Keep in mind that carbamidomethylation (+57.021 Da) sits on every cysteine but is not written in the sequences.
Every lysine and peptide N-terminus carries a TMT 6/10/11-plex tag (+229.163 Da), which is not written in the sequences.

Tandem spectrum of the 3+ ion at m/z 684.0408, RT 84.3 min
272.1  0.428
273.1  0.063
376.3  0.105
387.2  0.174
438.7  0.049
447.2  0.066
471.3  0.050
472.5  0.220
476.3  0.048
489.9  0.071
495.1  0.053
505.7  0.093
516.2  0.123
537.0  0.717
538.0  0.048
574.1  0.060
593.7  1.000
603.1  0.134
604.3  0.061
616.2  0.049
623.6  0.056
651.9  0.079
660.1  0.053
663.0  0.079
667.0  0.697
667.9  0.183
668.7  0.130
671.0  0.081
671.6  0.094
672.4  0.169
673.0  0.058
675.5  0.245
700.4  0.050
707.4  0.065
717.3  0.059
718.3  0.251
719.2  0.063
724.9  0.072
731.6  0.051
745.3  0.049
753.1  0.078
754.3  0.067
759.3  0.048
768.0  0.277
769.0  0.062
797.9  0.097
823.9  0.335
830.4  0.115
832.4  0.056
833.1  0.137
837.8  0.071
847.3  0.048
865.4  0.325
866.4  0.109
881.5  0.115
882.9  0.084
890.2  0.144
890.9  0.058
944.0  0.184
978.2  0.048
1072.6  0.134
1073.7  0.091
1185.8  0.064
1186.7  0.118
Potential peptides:
1) FVLQLLELFDSEDPR	secure, 99%
Modified residues: only the fixed ones
Mass error: +1.0 ppm
Bonds covered: 10 of 14
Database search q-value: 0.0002
Assigned peaks:
272.1  0.428 y2
273.1  0.063 ?
376.3  0.105 ?
387.2  0.174 y3
438.7  0.049 ?
447.2  0.066 ?
471.3  0.050 ?
472.5  0.220 b6 2+
476.3  0.048 b2
489.9  0.071 y8 2+
495.1  0.053 ?
505.7  0.093 ?
516.2  0.123 y4
537.0  0.717 b7 2+
538.0  0.048 ?
574.1  0.060 ?
593.7  1.000 b8 2+
603.1  0.134 y5
604.3  0.061 y5 M+1
616.2  0.049 ?
623.6  0.056 ?
651.9  0.079 ?
660.1  0.053 ?
663.0  0.079 ?
667.0  0.697 b9 2+
667.9  0.183 ?
668.7  0.130 ?
671.0  0.081 ?
671.6  0.094 ?
672.4  0.169 ?
673.0  0.058 ?
675.5  0.245 ?
700.4  0.050 b4-NH3
707.4  0.065 ?
717.3  0.059 ?
718.3  0.251 y6
719.2  0.063 y6 M+1
724.9  0.072 ?
731.6  0.051 ?
745.3  0.049 ?
753.1  0.078 ?
754.3  0.067 ?
759.3  0.048 ?
768.0  0.277 b11 2+
769.0  0.062 ?
797.9  0.097 ?
823.9  0.335 b12-H2O 2+
830.4  0.115 b5
832.4  0.056 b12 2+
833.1  0.137 ?
837.8  0.071 ?
847.3  0.048 y7-H2O
865.4  0.325 y7
866.4  0.109 y7 M+1
881.5  0.115 ?
882.9  0.084 ?
890.2  0.144 b13 2+
890.9  0.058 ?
944.0  0.184 ?
978.2  0.048 ?
1072.6  0.134 b7
1073.7  0.091 b7 M+1
1185.8  0.064 b8
1186.7  0.118 ?

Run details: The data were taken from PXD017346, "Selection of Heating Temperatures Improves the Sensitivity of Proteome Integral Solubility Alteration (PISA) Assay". Sample organism: Homo sapiens. The sample: material: cell line lysate. The digest was prepared with trypsin. Instrument used: Orbitrap Fusion. Fragmentation used: CID. MS2 resolution: low (0.5 m/z tolerance).